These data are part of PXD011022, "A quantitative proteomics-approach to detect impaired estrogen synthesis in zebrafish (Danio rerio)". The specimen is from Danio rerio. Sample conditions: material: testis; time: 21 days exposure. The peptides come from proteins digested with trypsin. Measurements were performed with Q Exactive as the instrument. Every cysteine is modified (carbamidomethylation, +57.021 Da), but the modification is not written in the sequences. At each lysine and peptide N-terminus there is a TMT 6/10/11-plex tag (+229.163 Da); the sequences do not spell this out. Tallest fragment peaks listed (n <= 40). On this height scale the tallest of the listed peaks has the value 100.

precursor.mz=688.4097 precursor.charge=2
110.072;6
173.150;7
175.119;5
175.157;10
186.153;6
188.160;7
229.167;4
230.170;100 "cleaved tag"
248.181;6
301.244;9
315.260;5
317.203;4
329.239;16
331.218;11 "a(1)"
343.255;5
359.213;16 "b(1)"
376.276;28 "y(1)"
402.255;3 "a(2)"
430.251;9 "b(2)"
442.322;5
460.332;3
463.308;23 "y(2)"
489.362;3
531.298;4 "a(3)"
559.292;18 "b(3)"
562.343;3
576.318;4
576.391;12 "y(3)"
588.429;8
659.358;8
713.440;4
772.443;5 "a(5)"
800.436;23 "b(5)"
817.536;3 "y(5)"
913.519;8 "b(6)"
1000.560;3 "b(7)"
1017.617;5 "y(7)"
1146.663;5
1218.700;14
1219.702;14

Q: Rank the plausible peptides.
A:
1) EAEQLISK [confident]

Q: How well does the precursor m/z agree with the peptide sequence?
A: Computed m/z 688.4135, giving -5.5 ppm error.

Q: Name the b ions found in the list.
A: b1, b2, b3, b5, b6 and b7.

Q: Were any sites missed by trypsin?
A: No.

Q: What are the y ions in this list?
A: y1, y2, y3, y5 and y7.